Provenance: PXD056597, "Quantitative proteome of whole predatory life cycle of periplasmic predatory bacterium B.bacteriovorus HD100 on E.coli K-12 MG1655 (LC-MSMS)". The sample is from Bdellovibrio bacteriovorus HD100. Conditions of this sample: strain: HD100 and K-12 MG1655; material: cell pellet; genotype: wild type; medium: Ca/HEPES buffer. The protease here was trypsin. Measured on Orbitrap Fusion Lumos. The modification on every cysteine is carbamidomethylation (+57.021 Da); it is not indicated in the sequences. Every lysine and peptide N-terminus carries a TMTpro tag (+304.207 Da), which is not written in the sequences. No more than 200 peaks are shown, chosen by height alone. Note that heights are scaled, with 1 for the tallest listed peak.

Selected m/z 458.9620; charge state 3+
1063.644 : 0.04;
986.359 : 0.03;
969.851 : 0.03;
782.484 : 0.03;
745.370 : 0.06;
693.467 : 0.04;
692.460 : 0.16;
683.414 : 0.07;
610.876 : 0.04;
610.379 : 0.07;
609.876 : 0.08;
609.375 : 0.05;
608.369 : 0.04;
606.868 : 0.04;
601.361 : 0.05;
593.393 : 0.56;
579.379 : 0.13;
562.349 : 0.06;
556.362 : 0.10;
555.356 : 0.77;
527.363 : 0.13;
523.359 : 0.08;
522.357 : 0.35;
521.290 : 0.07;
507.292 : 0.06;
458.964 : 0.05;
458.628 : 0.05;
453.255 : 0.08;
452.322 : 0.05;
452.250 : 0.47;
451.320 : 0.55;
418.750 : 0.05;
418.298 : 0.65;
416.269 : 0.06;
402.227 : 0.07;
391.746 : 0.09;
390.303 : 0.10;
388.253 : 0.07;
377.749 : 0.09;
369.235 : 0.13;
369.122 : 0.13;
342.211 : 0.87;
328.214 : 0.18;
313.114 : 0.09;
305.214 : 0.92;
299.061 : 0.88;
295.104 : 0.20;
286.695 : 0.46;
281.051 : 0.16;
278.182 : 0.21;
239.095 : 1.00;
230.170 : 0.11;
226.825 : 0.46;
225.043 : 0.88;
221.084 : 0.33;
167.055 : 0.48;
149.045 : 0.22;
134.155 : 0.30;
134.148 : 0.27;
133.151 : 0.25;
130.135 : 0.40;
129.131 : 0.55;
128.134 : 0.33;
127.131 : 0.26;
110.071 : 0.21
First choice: IHQVAAK
Estimated confidence: 0.99
Mods: only the fixed ones
Chemical formula: C50[13C]14H109N13[15N]4O15
Bonds covered: 6 of 6
Protein match: Segregation and condensation protein A (scpA, Q6MLN1)
Species: Bdellovibrio bacteriovorus
Observed mass: 1373.864 Da
Annotated peaks:
ion	m/z
y1	451.320
y2	522.357
y3	593.393
y4	692.460
b1	418.298
b2	555.356
b2 2+	278.182
b3	683.414
b3 2+	342.211
b4	782.484
b4 2+	391.746
b5-NH3 2+	418.750
a1	390.303
a2	527.363
precursor 3+	458.964
H immonium	110.071
whole tag	305.214
reporter ion	127.131
reporter ion	128.134
reporter ion	129.131
reporter ion	130.135
reporter ion	133.151
reporter ion	134.148
reporter ion	134.155
y1 13C	452.322
y2 13C	523.359
b2 13C	556.362
y4 13C	693.467